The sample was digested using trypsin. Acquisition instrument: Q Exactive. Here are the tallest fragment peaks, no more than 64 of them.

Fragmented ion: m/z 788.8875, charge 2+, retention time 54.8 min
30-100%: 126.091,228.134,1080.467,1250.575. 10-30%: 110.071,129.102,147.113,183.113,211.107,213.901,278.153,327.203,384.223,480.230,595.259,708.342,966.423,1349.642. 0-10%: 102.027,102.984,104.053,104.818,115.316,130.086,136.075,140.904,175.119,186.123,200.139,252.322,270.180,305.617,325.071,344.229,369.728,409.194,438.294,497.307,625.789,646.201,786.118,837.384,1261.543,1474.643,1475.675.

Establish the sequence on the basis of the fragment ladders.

From precursor m/z 788.8875 and charge 2+, the neutral mass comes to 1575.760 Da.

y series, C-terminal end first, starting from the mass of water plus a proton (19.018):
y1 147.113: +128.095 = K
y2 278.153: +131.040 = M
y3 409.194: +131.041 = M
y4 480.230: +71.036 = A
y5 595.259: +115.029 = D
y6 708.342: +113.083 = L/I
y7 837.384: +129.042 = E
y8 966.423: +129.039 = E
y9 1080.467: +114.044 = N
y 1250.575: +170.108 = a gap that fits A + V, or G + L/I (order open)
y 1349.642: +99.067 = V
Whole peptide (MH+) minus the last y ion: 227.13 = a gap that fits A + R, or L/I + N, or Q + V (order open)

b ladder, starting at 1.007 for a proton, read from the N-terminus:
b2 228.134: +227.127 = a gap that fits A + R, or L/I + N, or Q + V (order open)
b3 327.203: +99.069 = V
b 497.307: +170.104 = a gap that fits A + V, or G + L/I (order open)

These steps get as far as [227.127 Da]V[170.104 Da]NEELDAMMK, leaving the gaps open. L is written for L/I.

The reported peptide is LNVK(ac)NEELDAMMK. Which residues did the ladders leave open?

Gap 227.127 -> LN (227.127)
Gap 170.104 -> K(ac) (170.106)
The whole peptide comes to 1575.764 Da, against 1575.760 measured.

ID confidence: near certain
Annotated peaks: [(1080.467, "y9"), (228.134, "b2"), (1250.575, "y10"), (126.091, "imm K(ac)-17"), (966.423, "y8"), (327.203, "b3"), (480.230, "y4"), (595.259, "y5"), (278.153, "y2"), (708.342, "y6"), (1349.642, "y11"), (211.107, "b2-17"), (384.223, "internal-NVK(ac)"), (129.102, "y1-18"), (147.113, "y1"), (837.384, "y7"), (409.194, "y3"), (625.789, "y10^2+"), (270.180, "internal-VK(ac)"), (200.139, "a2"), (130.086, "y1-17"), (497.307, "b4"), (104.053, "imm M")]